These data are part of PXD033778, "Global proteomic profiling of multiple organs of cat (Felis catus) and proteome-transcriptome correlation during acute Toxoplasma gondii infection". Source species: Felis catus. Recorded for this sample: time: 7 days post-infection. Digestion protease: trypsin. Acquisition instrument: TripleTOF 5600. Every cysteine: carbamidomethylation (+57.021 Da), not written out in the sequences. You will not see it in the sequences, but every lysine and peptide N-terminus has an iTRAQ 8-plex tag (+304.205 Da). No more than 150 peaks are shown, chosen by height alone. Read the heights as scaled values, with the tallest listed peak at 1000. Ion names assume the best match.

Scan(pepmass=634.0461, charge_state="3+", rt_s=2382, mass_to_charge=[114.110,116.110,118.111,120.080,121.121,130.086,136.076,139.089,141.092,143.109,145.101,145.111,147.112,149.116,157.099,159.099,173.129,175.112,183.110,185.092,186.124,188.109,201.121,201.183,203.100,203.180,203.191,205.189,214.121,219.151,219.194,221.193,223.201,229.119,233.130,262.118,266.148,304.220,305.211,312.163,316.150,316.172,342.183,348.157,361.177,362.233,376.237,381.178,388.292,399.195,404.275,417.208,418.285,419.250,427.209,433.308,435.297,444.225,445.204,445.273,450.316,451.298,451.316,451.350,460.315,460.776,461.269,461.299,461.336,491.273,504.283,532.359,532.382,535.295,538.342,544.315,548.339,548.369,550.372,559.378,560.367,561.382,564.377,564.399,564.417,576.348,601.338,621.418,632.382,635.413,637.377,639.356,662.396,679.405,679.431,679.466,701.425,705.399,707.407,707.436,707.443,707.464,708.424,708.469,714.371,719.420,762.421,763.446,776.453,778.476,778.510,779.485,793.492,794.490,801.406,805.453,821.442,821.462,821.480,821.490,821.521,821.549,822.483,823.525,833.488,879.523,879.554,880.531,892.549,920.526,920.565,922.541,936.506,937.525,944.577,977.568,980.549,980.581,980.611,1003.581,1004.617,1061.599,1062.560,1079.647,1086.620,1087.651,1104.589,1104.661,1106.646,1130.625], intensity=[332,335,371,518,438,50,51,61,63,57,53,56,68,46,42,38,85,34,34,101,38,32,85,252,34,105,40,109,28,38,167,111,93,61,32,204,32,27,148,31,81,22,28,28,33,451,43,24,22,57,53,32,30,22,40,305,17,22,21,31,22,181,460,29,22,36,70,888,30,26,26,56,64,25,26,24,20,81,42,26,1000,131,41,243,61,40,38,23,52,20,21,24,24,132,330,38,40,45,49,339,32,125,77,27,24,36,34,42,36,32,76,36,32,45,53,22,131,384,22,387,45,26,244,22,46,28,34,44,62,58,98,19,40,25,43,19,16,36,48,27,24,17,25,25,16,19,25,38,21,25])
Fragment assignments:
| m/z | ion |
|---|---|
| 451.316 | y1 +K |
| 564.399 | y2 +L |
| 679.431 | y3 +D |
| 778.510 | y4 +V |
| 879.554 | y5 +T |
| 980.581 | y6 +T |
| 1079.647 | y7 +V |
| 362.233 | b1 +G |
| 461.299 | b2 +V |
| 560.367 | b3 +V |
| 707.436 | b4 +F |
| 821.490 | b5 +N |
| 920.565 | b6 +V |
| 662.396 | y3-NH3 |
| 1003.581 | b7-H2O |
| 433.308 | a2 |
| 532.382 | a3 |
| 892.549 | a6 |
| 173.129 | int. VT-CO |
| 183.110 | int. VT-H2O |
| 201.121 | int. VT |
| 229.119 | int. DL |
| 262.118 | int. FN |
| 316.150 | int. TVD |
| 305.211 | intact tag |
| 114.110 | reporter |
| 116.110 | reporter |
| 118.111 | reporter |
| 121.121 | reporter |
Candidate: GVVFNVTTVDLK
Confidence: almost certain
Modified residues: only the fixed ones | Theoretical neutral mass: 1899.1291 Da | Mass error: -6.6 ppm | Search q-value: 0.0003 | Protein match: Chloride intracellular channel protein (CLIC5, A0ABI7Z8C3) | Protein's organism: Felis catus | Neutral mass: 1899.116 Da | Order taken from the database: none